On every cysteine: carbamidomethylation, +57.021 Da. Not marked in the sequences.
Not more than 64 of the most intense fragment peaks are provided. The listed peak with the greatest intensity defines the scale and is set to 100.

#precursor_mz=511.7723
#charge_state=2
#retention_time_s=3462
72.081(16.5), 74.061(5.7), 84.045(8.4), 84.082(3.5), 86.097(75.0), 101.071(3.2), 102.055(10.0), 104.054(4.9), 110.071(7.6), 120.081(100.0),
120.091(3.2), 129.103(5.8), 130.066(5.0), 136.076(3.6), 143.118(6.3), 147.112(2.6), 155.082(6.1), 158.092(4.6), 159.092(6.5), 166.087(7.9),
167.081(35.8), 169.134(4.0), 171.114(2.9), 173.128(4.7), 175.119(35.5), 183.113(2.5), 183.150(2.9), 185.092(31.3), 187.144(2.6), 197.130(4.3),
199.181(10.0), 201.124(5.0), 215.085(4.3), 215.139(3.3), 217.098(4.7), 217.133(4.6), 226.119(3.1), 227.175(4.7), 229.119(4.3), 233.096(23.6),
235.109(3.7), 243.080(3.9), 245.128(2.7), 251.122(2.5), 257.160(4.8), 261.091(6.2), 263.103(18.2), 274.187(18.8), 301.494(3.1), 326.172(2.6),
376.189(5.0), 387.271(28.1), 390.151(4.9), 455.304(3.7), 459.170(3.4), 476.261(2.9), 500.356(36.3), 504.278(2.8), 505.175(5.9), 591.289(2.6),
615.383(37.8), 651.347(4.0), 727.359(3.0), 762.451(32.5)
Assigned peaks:
mz,ion
175.119,y1 +R
274.187,y2 +V
387.271,y3 +L
500.356,y4 +L
615.383,y5 +D
762.451,y6 +F
261.091,b2 +EM
158.092,y1-NH3
257.160,y2-NH3
243.080,b2-H2O
390.151,b3-H2O
505.175,b4-H2O
102.055,a1
233.096,a2
199.181,internal LL-CO
201.124,internal DL-CO
227.175,internal LL
229.119,internal DL
235.109,internal FD-CO
263.103,internal FD
376.189,internal FDL
72.081,imm V
84.045,imm E-H2O
86.097,imm L/I
104.054,imm M
120.081,imm F
Best match: EMFDLLVR (almost certain)
Formula: C46H75N11O13S
Monoisotopic mass: 1021.5267 Da
Bonds covered: 6 of 7
Protein: 2-isopropylmalate synthase (leuA, A0ABY6I4Y8)
Organism: Streptomyces peucetius
Precursor neutral mass: 1021.530 Da
Order not shown by the fragments: E1-M2

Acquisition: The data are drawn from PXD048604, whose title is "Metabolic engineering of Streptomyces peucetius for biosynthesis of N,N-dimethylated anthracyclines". The sample was taken from Streptomyces peucetius subsp. caesius. Enzymatic digestion was performed using trypsin. Spectra from Q Exactive HF, fragmentation method HCD.